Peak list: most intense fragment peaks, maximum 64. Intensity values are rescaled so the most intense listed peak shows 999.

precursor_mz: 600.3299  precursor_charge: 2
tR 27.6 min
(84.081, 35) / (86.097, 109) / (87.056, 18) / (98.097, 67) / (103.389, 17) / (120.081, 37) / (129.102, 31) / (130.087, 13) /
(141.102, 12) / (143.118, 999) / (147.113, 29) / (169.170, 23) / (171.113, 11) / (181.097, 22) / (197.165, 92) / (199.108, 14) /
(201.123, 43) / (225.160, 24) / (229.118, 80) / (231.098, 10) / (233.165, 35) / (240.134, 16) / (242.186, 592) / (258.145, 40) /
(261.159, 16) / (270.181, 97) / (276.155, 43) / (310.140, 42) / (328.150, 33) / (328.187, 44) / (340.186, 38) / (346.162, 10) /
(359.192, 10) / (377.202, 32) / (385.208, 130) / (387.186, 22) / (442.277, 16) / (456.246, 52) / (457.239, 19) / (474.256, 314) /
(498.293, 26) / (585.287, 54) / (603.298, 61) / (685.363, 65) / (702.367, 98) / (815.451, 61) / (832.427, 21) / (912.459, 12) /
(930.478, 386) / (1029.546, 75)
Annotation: 147.113 y1 +K, 276.155 y2 +E, 377.202 y3 +T, 474.256 y4 +P, 603.298 y5 +E, 702.367 y6 +V, 815.451 y7 +I, 930.478 y8 +D, 1029.546 y9 +V, 171.113 b1 +(+57.02)-L, 270.181 b2 +V, 385.208 b3 +D, 498.293 b4 +I, 129.102 y1-H2O, 130.087 y1-NH3, 258.145 y2-H2O, 359.192 y3-H2O, 456.246 y4-H2O, 585.287 y5-H2O, 912.459 y8-H2O, 143.118 a1, 242.186 a2, 181.097 internal PT-H2O, 199.108 internal PT, 201.123 internal DI-CO, 229.118 internal DI, 231.098 internal TE, 310.140 internal EPT-H2O, 328.150 internal EPT, 328.187 internal VDI, 84.081 imm. K-NH3, 86.097 imm. L/I
Best hit: (+57.02)-LVDIVEPTEK
Match probability: 85%
Chemical formula: C53H90N12O19
Intensity explained: 87%
Residues the ladder does not order: none

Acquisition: Experimental condition: method: data-dependent acquisition. Digestion: trypsin. Method used for fragmentation: HCD.